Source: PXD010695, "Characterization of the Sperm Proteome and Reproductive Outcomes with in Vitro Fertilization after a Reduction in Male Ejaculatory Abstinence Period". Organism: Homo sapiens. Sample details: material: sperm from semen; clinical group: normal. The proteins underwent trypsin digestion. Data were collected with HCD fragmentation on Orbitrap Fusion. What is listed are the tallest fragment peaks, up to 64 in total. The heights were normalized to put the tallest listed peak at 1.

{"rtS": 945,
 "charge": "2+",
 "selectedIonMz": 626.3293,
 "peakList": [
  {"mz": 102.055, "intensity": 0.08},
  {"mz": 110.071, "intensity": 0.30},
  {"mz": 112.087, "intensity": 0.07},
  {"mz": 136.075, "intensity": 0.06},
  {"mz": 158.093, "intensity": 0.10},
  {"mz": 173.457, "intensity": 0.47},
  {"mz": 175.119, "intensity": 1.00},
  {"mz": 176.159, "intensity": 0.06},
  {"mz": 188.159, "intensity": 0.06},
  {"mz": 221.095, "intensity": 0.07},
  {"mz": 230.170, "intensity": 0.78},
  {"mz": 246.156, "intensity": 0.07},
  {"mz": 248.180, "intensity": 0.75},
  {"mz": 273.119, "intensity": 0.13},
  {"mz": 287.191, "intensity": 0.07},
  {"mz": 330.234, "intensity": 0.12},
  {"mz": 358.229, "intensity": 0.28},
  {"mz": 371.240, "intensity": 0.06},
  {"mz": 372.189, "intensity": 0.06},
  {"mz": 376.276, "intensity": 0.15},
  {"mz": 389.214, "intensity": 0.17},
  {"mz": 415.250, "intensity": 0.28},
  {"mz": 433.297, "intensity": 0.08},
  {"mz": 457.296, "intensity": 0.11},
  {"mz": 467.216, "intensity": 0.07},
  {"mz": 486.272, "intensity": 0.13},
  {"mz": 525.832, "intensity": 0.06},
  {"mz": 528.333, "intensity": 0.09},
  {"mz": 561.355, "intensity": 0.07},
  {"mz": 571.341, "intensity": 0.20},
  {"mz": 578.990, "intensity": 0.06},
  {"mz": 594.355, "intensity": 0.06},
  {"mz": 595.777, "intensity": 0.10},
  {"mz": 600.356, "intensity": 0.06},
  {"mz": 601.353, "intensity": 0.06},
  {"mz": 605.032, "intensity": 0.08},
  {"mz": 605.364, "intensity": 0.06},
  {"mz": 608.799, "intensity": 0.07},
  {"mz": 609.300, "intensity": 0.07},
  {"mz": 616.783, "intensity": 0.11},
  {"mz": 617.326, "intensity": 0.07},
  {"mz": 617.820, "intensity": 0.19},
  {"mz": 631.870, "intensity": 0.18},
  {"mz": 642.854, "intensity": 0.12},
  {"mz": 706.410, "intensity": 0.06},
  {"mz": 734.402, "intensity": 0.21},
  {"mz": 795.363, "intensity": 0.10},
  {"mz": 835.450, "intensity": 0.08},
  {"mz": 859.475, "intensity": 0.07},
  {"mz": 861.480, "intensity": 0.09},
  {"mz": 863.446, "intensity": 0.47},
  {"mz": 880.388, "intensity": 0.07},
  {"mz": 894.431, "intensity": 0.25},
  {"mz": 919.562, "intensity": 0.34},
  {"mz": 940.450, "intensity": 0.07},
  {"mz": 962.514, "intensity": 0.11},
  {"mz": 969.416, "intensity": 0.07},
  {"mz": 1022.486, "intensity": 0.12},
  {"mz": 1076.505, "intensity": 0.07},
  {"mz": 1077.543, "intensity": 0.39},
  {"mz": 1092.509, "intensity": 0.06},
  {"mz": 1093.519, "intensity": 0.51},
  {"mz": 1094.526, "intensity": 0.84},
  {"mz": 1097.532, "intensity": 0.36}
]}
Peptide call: [TMT6plex]-QVNYEVDR (0.99)
Chemical formula: C51[13C]4H87N14[15N]O18
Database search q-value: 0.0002
Source protein: Acetyl-CoA carboxylase 1 (ACACA, Q13085)
Protein's organism: Homo sapiens
Neutral mass: 1250.644 Da
Marked peaks:
175.119	y1
230.170	intact tag
863.446	b5
1077.543	b7
358.229	b1
894.431	y7
734.402	b4
571.341	b3
617.820	precursor-17(2+)
389.214	y3
273.119	y2-17
330.234	a1
962.514	b6
457.296	b2
158.093	y1-17
795.363	y6
835.450	a5
102.055	E immonium
112.087	R-17 immonium
617.326	precursor-18(2+)
136.075	Y immonium
372.189	y3-17
706.410	a4